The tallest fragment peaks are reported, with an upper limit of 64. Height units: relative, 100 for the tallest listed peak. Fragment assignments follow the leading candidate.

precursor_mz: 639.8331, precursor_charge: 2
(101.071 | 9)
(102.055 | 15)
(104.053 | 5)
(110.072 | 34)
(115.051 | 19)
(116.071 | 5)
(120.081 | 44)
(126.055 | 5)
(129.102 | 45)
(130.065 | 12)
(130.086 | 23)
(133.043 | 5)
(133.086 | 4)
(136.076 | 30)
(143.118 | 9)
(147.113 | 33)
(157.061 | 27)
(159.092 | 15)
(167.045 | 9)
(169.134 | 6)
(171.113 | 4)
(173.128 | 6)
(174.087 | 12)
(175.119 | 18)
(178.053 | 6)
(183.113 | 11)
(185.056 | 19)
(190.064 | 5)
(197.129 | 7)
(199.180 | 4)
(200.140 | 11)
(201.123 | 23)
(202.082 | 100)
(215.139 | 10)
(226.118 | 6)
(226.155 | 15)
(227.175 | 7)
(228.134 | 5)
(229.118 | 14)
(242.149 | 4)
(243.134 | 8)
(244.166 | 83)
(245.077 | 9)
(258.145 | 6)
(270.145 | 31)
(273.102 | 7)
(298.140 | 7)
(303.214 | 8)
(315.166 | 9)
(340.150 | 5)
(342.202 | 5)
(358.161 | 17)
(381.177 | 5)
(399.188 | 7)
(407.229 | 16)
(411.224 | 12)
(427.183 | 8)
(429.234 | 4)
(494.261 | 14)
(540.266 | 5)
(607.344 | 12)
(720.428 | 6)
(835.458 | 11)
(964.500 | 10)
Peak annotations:
ion	m/z
imm E	102.055
y1-H2O	129.102
y1-NH3	130.086
imm Y	136.076
y1	147.113
internal LS-CO	173.128
a2	174.087
internal LS-H2O	183.113
b2-NH3	185.056
internal IL-CO	199.180
internal NL-CO	200.140
internal LS	201.123
b2	202.082
internal LE-CO	215.139
y2-H2O	226.155
internal IL	227.175
internal NL	228.134
internal DI	229.118
internal LE	243.134
y2	244.166
internal ED	245.077
b3-NH3	298.140
b3	315.166
internal LED-H2O	340.150
internal DIL	342.202
internal LED	358.161
y3	407.229
b4-NH3	427.183
internal DILS	429.234
y4	494.261
y5	607.344
y6	720.428
y7	835.458
y8	964.500
What it could be:
1) SNLEDILSYPK - 0.99
Modified residues: none
Monoisotopic mass: 1277.6503 Da
Bond coverage: 9 of 10
Observed mass: 1277.652 Da
Residues whose order the peaks leave open: S1-N2

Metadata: The sample comes from Rattus norvegicus. Cleaved with trypsin.